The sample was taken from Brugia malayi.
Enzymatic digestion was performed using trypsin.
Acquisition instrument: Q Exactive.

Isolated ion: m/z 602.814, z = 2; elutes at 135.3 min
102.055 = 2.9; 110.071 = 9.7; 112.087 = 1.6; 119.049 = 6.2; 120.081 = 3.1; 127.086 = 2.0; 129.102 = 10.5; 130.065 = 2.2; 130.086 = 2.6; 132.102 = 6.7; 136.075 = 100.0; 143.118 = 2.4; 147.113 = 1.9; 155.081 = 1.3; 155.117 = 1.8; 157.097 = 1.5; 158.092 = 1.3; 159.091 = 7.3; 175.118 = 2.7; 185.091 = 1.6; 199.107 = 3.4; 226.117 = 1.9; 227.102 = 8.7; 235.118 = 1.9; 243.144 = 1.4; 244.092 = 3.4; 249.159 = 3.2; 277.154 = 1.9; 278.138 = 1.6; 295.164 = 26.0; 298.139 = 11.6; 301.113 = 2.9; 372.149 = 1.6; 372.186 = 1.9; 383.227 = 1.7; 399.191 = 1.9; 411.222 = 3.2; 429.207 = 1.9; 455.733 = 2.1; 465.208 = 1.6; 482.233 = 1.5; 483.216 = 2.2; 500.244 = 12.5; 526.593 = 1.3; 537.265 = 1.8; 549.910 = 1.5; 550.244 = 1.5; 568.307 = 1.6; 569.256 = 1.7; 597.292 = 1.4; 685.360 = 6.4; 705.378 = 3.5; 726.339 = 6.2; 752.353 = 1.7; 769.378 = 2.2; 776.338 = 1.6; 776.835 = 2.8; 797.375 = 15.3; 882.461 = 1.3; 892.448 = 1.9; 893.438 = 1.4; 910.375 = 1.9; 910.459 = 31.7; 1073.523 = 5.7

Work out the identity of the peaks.
136.075: immonium Y; 910.459: b9; 295.164: y2; 797.375: b8; 500.244: b5; 298.139: APE internal; 227.102: PE internal; 132.102: y1; 726.339: b7; 1073.523: b10; 705.378: y6; 244.092: NE internal; 199.107: PE-CO internal; 411.222: PEAL internal; 102.055: immonium E; 301.113: NEG internal; 769.378: a8; 483.216: b5-NH3; 455.733: b9(2+); 372.186: b3; 399.191: b8(2+); 226.117: b2-NH3; 429.207: b4; 892.448: b9-H2O; 277.154: y2-H2O; 537.265: b10(2+); 372.149: NEGA internal; 482.233: b5-H2O; 243.144: b2; 597.292: b6; 893.438: b9-NH3; 882.461: a9

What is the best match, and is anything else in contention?
KNEGAPEALYL
ID confidence: firm

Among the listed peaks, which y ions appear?
y1, y2 and y6.

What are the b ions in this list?
b2, b3, b4, b5, b6, b7, b8, b9 and b10.